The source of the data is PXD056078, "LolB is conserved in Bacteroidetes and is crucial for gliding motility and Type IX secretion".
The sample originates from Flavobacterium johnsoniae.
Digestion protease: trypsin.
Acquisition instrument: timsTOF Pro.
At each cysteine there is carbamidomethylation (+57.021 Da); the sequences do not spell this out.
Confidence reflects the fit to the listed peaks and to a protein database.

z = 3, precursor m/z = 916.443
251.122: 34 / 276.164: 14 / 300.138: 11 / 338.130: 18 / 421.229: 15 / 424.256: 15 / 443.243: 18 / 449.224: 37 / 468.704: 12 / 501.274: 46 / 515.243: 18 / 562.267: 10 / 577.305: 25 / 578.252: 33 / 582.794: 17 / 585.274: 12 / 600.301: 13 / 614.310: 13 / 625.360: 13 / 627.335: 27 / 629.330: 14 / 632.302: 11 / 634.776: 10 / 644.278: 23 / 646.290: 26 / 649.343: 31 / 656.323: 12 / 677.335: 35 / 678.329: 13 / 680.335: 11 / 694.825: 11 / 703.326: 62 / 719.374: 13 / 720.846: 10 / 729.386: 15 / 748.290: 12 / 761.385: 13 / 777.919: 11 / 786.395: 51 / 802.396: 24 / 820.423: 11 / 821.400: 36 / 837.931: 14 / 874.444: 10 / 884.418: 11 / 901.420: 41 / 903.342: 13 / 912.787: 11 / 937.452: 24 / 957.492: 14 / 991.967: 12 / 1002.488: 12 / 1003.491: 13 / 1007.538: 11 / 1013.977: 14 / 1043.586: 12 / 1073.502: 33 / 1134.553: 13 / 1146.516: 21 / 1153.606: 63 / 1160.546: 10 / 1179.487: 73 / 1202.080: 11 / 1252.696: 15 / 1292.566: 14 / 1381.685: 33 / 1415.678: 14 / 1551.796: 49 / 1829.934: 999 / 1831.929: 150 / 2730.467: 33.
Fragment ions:
- b12, 1179.487
- y7, 786.395
- y15-17, 1551.796
- y4, 501.274
- y8, 901.420
- y10, 1073.502
- b7-17, 644.278
- b13, 1292.566
- y2, 276.164
- y5-18, 614.310
- y23-18(2+), 1134.553
- y14-18(2+), 719.374
Peptide: NM[Oxidation]VTGAAQM[Oxidation]DGAILVVAATDGPMPQTR [fairly high, 90%]
PTMs: oxidation on M2 and oxidation on M9 | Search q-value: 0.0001 | From protein: Elongation factor Tu (tuf, A5FIJ9) | Protein's organism: Flavobacterium johnsoniae
Probable co-eluting peptide: FMGIEVPVHTGAEMLAK (2+), giving b4 449.224, b6 677.335, y8 820.423, y11 1153.606